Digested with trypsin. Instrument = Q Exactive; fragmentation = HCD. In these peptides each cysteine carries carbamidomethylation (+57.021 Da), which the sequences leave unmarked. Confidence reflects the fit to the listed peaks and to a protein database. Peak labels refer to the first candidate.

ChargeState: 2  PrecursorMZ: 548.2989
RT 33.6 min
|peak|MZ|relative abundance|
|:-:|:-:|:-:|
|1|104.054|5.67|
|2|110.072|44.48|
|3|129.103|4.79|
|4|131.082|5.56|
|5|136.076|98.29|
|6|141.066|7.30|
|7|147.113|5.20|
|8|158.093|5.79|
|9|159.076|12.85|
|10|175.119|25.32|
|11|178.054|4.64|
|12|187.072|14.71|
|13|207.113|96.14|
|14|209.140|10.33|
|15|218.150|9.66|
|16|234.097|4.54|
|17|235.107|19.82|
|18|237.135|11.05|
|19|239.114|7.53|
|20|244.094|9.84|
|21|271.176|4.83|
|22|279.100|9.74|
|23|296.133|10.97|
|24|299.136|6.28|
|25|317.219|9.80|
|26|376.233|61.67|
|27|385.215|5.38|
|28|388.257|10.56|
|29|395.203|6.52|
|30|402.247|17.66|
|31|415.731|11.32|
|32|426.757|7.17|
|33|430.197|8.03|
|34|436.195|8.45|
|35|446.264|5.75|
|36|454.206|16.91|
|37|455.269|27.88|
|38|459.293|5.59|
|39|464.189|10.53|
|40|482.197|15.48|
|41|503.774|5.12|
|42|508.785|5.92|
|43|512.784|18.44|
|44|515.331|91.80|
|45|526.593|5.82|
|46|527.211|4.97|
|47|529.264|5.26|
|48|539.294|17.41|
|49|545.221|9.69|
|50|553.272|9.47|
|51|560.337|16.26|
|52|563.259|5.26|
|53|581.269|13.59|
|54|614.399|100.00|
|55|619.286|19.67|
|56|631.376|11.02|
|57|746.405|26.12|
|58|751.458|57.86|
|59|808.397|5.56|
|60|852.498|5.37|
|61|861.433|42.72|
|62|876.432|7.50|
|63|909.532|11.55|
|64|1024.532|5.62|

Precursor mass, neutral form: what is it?
1094.583 Da, calculated as (m/z − 1.00728) × 2.

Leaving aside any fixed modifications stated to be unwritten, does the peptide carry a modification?
Modifications to report: none.

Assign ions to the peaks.
y1+ = 175.119; y3+ = 402.247; y4+ = 515.331; y5+ = 614.399; y6+ = 751.458; y6++ = 376.233; y7++ = 426.757; y8+ = 909.532; y8++ = 455.269; y9++ = 512.784; b2+ = 187.072; b3+ = 244.094; b5+ = 482.197; b6+ = 581.269; b8+ = 808.397; y1-NH3+ = 158.093; y2-NH3+ = 271.176; y8-H2O++ = 446.264; y9-H2O++ = 503.774; b5-H2O+ = 464.189; b6-H2O+ = 563.259; a2+ = 159.076; a5+ = 454.206; a6+ = 553.272; prec-H2O++ = 539.294; int(HV-CO) = 209.140; int(HV) = 237.135; int(TH) = 239.114; int(GTHV) = 395.203; Imm-H = 110.072

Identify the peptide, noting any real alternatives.
ADGTHVINLR [firm, 99%]

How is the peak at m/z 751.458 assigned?
What appears at m/z 751.458 is y6+, namely the last 6 residues (HVINLR), charge 1+.

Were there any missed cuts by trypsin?
No missed cleavages.

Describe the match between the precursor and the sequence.
We calculate m/z 548.2989, so the error is 0.0 ppm.